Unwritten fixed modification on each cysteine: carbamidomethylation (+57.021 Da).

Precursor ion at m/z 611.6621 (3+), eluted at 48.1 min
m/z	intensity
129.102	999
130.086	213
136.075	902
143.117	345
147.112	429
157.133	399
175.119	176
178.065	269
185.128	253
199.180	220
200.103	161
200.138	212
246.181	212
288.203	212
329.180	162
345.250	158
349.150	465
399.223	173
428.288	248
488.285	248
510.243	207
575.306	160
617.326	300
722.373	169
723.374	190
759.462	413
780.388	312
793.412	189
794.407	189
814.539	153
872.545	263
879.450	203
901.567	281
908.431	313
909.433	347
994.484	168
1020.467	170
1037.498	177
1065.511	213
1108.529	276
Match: AKEPTKLADVYQ[Deamidated]AELR (confident)
PTMs: deamidation on Q12
Formula: C81H133N21O27
Theoretical neutral mass: 1831.9680 Da
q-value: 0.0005
Source protein: Glial fibrillary acidic protein (GFAP, P14136)
Location: 106-121
Fragment matches: 136.075 (imm. Y), 175.119 (y1+), 200.138 (b2+), 288.203 (y2+), 329.180 (b3+), 399.223 (internal LADV), 488.285 (y4+), 617.326 (y5+), 780.388 (y6+), 879.450 (y7+), 994.484 (y8+), 1065.511 (y9+)

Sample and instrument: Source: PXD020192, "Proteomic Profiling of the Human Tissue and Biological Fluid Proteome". Biological source: Homo sapiens. Conditions of this sample: material: medulla oblongata; clinical group: normal. The peptides result from digestion with trypsin. Tandem mass spectra were obtained on Q Exactive HF by means of HCD fragmentation.